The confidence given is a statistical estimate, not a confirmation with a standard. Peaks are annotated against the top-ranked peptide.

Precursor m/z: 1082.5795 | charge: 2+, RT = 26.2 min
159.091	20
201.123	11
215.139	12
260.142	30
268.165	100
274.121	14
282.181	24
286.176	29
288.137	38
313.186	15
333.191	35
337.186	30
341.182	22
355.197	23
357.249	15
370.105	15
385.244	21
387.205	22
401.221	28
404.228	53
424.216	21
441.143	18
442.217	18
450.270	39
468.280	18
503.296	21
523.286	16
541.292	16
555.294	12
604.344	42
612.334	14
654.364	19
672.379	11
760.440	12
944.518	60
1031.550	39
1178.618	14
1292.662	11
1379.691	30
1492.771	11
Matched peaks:
333.191	y2+
404.228	y3+
503.296	y4+
604.344	y5+
760.440	y7+
944.518	y9+
1031.550	y10+
1178.618	y11+
1292.662	y12+
1379.691	y13+
1492.771	y14+
286.176	b3+
385.244	b4+
672.379	b6+
387.205	y3-NH3+
268.165	b3-H2O+
654.364	b6-H2O+
357.249	a4+
201.123	IS internal
215.139	TL internal
260.142	C(+71.04)L-CO internal
274.121	VC(+71.04) internal
288.137	C(+71.04)L internal
341.182	PSGV internal
401.221	C(+71.04)LI internal
159.091	immonium W
ID: ATLVC(+71.04)LISNFSPSGVTVAWK - moderate, 75%; alternatively something else - very weak, 25%
Observed mass: 2163.144 Da

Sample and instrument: Proteins were proteolysed with trypsin. Fragmentation was carried out by HCD, with Q Exactive as the instrument.